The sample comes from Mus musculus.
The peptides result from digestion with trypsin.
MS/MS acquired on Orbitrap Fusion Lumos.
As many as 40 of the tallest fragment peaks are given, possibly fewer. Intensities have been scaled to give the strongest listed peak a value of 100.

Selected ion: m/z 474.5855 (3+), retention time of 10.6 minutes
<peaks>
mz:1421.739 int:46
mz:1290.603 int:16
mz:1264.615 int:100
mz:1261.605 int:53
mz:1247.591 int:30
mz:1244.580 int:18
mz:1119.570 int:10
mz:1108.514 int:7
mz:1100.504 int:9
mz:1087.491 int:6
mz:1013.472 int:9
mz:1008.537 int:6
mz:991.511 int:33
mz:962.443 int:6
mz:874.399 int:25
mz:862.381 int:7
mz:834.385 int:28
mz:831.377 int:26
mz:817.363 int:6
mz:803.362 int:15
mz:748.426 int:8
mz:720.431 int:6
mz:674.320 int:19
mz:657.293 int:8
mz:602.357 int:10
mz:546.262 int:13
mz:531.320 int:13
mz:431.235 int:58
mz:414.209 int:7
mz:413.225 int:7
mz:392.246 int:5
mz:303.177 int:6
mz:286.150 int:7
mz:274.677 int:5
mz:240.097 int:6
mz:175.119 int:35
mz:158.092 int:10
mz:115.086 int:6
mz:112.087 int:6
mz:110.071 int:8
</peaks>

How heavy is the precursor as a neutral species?
1420.735 Da, where the mass equals 3 times (m/z − 1.00728).

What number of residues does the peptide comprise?
9 residues.

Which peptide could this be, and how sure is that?
  [+304.2071]-SRAEQDQQR (high)

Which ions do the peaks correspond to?
y1 (175.119); y2 (303.177); y3 (431.235); y4 (546.262); y5 (674.320); y6 (803.362); y7 (874.399); b1 (392.246); b2^2 (274.677); b4 (748.426); b6 (991.511); b7 (1119.570); y1-NH3 (158.092); y2-NH3 (286.150); y3-H2O (413.225); y3-NH3 (414.209); y5-NH3 (657.293); y8-NH3 (1013.472); b2-NH3 (531.320); b3-NH3 (602.357); a4 (720.431); p (1421.739); imm. R-NH3 (112.087)

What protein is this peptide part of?
Kinesin-like protein KIFC1 (Kifc1, Q9QWT9), residues 198 to 206 (shared; other genes: 2).

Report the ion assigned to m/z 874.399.
m/z 874.399 represents y7, namely the last 7 residues (AEQDQQR), charge 1+.

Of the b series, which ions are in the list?
b1, b2, b4, b6 and b7.

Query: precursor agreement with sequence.
A theoretical m/z of 474.5854 puts the error at +0.2 ppm.